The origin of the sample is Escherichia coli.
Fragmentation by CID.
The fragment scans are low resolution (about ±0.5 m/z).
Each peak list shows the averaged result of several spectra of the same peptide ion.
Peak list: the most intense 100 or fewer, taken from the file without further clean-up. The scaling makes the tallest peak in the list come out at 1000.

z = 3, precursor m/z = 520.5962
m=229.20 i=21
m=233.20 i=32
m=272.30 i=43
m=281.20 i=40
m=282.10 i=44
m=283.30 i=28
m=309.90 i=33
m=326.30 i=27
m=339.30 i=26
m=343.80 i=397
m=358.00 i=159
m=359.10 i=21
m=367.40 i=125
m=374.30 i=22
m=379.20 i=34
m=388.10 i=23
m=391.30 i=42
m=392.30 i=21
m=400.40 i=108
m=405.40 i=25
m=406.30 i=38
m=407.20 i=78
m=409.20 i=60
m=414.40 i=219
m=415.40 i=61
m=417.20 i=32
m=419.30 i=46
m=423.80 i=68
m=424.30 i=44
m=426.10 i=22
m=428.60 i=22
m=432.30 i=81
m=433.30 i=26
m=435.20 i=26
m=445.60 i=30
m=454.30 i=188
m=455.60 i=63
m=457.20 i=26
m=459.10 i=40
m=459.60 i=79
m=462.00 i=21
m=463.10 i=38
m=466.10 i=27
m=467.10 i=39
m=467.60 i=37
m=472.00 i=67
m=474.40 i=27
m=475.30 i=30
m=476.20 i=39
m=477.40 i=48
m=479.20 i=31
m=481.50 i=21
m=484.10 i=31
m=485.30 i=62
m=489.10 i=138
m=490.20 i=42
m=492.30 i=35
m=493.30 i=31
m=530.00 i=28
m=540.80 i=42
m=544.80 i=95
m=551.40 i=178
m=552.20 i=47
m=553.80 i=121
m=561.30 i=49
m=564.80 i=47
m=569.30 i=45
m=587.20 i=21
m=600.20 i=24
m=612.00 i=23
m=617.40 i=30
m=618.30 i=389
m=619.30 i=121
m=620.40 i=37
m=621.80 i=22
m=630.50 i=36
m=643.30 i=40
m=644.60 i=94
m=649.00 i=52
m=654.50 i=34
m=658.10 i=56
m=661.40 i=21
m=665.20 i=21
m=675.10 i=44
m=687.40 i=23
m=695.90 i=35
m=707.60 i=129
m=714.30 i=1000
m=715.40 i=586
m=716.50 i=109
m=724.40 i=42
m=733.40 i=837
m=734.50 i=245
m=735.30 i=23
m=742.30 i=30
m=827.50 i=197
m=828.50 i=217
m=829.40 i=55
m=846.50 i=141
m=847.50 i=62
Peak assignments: 714.30: b6, 733.40: y6, 715.40: b6+i, 618.30: y5, 734.50: y6+i, 414.40: b7(2+) or y3-H2O, 828.50: y7-H2O, 827.50: b7, 454.30: b4, 551.40: b5, 358.00: b6(2+), 846.50: y7, 707.60: b12(2+), 367.40: y6(2+), 553.80: y9(2+), 619.30: y5+i, 544.80: y9-H2O(2+), 432.30: y3, 847.50: y7+i, 829.40: y7-H2O+i, 326.30: b3, 433.30: y3+i
Best match: DPIQPYIDGEWVK - very strong
Calculated mass: 1558.7668 Da
Protein match: Cytosol non-specific dipeptidase (pepD, P15288)